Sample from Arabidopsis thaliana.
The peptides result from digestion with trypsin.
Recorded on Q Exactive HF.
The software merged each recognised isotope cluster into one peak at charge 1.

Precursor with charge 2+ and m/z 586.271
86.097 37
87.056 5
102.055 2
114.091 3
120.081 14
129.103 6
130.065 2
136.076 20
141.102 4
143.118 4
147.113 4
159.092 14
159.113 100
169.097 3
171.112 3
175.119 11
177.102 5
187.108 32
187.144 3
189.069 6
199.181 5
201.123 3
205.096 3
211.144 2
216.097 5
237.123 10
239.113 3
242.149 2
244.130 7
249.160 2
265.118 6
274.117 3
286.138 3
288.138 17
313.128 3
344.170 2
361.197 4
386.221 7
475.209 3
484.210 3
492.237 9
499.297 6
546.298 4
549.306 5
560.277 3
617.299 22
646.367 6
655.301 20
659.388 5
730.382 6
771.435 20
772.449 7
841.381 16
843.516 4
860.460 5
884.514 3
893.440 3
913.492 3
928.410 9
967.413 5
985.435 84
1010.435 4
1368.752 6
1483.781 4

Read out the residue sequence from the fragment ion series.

Since the precursor at m/z 586.271 has charge 2+, its neutral mass is 1170.527 Da.

We read the y series from the C-terminus, starting from water plus a proton (19.018):
y1 175.119: +156.101 = R
y2 361.197: +186.078 = W
y3 492.237: +131.040 = M
y4 655.301: +163.064 = Y
y5 841.381: +186.080 = W
y6 928.410: +87.029 = S
y7 985.435: +57.025 = G
Beyond the last y ion, up to the whole peptide (MH+): 186.10 = maybe S + V; order not shown

The b ions, taken from the N-terminus, build up from a proton (1.007):
b2 187.108: +186.101 = maybe S + V; order not shown
b3 244.130: +57.022 = G

Partial sequence: {186.101}GSWYMWR.

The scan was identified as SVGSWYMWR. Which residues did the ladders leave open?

186.101: SV, 186.100 by calculation
The whole peptide comes to 1170.528 Da, against 1170.527 measured.

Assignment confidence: 99%
Fragment ions: 175.119 = y(1), 361.197 = y(2), 492.237 = y(3), 655.301 = y(4), 841.381 = y(5), 928.410 = y(6), 985.435 = y(7), 187.108 = b(2), 244.130 = b(3), 344.170 = y(2)-NH3, 475.209 = y(3)-NH3, 484.210 = y(7)-H2O^2, 169.097 = b(2)-H2O, 159.113 = a(2), 274.117 = int SW, 136.076 = imm Y, 159.092 = imm W